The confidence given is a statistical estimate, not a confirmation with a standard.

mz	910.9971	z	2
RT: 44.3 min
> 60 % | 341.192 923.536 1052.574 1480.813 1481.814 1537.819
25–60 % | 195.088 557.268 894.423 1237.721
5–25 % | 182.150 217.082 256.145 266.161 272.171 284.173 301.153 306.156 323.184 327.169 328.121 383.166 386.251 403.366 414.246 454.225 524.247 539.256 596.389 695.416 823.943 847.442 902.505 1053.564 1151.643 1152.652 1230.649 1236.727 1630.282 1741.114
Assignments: 923.536 [b9+] | 341.192 [y3+] | 1537.819 [b15+] | 1481.814 [b14+ 13C] | 1052.574 [b10+] | 1480.813 [b14+] | 195.088 [internal GH] | 557.268 [y5+] | 1152.652 [b11+ 13C] | 1151.643 [b11+] | 284.173 [y2+] | 414.246 [b4+] | 695.416 [b7+] | 539.256 [y5-H2O+] | 823.943 [y16-H2O++] | 386.251 [a4+] | 266.161 [y2-H2O+] | 217.082 [internal TD] | 323.184 [y3-H2O+]
Leading candidate: RGSLPIALDEVITDGHK, probability 99%
Mods: none
Chemical formula: C79H133N23O26
Calculated mass: 1819.9792 Da
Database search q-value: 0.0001
Precursor neutral mass: 1819.980 Da
Order not shown by the fragments: R1-L4, P5-A7, L8-D9, T13-D14, H16-K17

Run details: Experimental condition: organism: Escherichia coli prey with Bdellovibrio bacteriovorus predator; strain: B. bacteriovorus HD100 Δbd0875 on E. coli S17-1; material: empty bdelloplasts enriched by Percoll gradient; genotype: predator deletion of bd0875 (MIDAS adhesin). The protease here was trypsin. Spectra were recorded on Q Exactive using HCD fragmentation.